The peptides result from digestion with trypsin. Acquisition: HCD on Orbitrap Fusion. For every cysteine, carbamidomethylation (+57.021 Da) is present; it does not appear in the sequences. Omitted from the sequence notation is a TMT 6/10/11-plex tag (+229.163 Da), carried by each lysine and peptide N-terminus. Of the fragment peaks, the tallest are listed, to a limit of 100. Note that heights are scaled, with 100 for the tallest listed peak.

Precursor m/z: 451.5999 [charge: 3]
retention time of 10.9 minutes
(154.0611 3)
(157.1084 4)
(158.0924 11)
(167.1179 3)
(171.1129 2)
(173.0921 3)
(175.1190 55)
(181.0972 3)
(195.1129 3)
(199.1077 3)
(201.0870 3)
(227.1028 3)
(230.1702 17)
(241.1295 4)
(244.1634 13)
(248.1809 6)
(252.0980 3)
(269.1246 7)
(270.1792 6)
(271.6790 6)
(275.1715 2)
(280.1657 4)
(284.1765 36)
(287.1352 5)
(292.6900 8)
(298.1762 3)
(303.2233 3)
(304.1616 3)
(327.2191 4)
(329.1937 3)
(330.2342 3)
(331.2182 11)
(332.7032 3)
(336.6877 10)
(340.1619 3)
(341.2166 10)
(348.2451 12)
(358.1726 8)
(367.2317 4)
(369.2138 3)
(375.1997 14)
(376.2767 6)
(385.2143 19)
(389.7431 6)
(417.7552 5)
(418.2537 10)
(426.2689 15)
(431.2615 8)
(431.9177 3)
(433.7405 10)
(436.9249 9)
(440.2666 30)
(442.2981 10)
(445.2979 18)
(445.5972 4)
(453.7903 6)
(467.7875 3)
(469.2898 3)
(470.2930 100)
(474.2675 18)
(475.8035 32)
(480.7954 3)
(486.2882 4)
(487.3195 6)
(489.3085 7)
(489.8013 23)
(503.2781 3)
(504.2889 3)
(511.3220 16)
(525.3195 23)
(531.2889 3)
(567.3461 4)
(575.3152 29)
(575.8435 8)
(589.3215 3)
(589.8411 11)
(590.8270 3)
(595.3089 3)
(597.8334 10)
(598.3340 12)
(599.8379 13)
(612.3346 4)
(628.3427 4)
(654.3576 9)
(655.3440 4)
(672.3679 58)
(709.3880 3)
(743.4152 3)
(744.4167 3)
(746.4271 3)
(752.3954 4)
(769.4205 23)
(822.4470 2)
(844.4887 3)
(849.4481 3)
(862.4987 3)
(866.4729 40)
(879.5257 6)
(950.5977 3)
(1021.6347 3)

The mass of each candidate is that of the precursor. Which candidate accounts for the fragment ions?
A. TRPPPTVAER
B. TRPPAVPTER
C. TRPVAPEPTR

Option A, TRPPPTVAER. Matching b and y ions: 22 for A, 16 for B and 11 for C.

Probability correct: 99%
Peak labels:
175.1190: y1
304.1616: y2
375.1997: y3
474.2675: y4
575.3152: y5
672.3679: y6
336.6877: y6^2
769.4205: y7
385.2143: y7^2
866.4729: y8
433.7405: y8^2
331.2182: b1
487.3195: b2
244.1634: b2^2
292.6900: b3^2
341.2166: b4^2
389.7431: b5^2
879.5257: b6
440.2666: b6^2
489.8013: b7^2
525.3195: b8^2
589.8411: b9^2
157.1084: y1-H2O
158.0924: y1-NH3
287.1352: y2-NH3
358.1726: y3-NH3
654.3576: y6-H2O
655.3440: y6-NH3
752.3954: y7-NH3
849.4481: y8-NH3
503.2781: y9-NH3^2
470.2930: b2-NH3
567.3461: b3-NH3
284.1765: b3-NH3^2
332.7032: b4-NH3^2
862.4987: b6-NH3
431.2615: b6-H2O^2
480.7954: b7-H2O^2
303.2233: a1
445.5972: precursor-H2O^3
167.1179: internal PP-CO
171.1129: internal VA
173.0921: internal AE-CO
181.0972: internal PT-H2O
195.1129: internal PP
199.1077: internal PT
201.0870: internal AE
280.1657: internal PTV-H2O
298.1762: internal PTV
369.2138: internal PTVA
595.3089: internal PPTVAE
230.1702: whole tag